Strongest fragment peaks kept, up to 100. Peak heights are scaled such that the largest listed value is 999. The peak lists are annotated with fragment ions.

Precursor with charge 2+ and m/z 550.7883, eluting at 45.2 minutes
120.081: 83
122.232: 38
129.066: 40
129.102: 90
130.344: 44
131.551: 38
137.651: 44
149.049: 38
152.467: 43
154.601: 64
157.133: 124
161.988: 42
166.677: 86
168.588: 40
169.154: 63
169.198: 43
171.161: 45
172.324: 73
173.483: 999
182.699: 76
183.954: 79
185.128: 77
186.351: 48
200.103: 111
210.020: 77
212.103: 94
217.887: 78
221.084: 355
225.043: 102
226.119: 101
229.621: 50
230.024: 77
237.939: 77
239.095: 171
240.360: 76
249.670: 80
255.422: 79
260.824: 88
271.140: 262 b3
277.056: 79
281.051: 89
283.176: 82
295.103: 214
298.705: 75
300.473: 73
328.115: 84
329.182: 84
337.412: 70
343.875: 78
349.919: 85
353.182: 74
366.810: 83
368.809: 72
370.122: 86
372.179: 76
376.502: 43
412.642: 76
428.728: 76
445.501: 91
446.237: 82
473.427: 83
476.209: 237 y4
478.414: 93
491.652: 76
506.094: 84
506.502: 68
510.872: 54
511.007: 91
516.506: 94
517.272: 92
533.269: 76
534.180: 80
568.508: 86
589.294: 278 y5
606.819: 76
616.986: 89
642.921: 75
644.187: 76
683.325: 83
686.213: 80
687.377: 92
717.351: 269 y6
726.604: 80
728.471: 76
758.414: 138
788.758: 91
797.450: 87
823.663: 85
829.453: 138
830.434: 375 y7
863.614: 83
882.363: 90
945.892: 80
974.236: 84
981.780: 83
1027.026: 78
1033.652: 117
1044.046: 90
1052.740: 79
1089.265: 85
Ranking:
1. AAQLQLGEDR 90%
Molecular formula: C45H77N15O17
Monoisotopic mass: 1099.5622 Da
Precursor mass error: -0.1 ppm
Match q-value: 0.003
Protein: B30.2/SPRY domain-containing protein (CHLRE_16g670250v5, A0A2K3CUA1)
Residues: 77-86
Residues the ladder does not order: A1-Q3, G7-R10

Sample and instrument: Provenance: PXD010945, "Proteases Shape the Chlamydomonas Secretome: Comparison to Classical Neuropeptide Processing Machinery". The sample was obtained from Chlamydomonas reinhardtii. Enzyme used for proteolysis: trypsin. Instrument and fragmentation method: Orbitrap Fusion, HCD.